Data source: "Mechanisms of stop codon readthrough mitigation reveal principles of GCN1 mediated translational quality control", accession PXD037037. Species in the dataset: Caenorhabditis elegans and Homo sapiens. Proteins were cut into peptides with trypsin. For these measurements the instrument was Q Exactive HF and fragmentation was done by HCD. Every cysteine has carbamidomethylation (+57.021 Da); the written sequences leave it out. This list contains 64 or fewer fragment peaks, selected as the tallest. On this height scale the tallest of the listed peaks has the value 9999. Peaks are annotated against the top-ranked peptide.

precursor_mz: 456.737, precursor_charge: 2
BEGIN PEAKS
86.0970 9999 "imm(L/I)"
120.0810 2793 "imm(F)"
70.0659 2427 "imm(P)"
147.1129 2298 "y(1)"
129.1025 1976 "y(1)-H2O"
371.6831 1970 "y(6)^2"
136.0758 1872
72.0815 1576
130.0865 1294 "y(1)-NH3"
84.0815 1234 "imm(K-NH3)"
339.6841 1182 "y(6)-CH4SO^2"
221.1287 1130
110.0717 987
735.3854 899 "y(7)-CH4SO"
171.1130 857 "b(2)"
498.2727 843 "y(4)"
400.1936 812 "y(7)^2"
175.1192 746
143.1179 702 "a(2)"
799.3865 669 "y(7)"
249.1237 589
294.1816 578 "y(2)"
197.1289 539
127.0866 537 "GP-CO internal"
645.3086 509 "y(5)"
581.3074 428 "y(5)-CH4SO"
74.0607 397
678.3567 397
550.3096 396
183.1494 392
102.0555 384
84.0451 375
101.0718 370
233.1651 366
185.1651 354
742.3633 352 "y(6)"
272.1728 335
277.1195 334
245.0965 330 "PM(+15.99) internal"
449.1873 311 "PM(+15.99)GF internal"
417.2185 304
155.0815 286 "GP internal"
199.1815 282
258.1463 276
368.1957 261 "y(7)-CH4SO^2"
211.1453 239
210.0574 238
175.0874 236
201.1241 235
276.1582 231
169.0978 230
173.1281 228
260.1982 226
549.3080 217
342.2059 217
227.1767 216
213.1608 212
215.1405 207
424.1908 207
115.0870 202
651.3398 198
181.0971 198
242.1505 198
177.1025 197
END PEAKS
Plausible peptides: {"LGPM(+15.99)GFFK": "99%"}
Elemental formula: C44H65N9O10S | Calculated monoisotopic mass: 911.4575 Da | Share of listed intensity explained: 67% | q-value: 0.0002 | Species: Caenorhabditis elegans | Measured neutral mass: 911.459 Da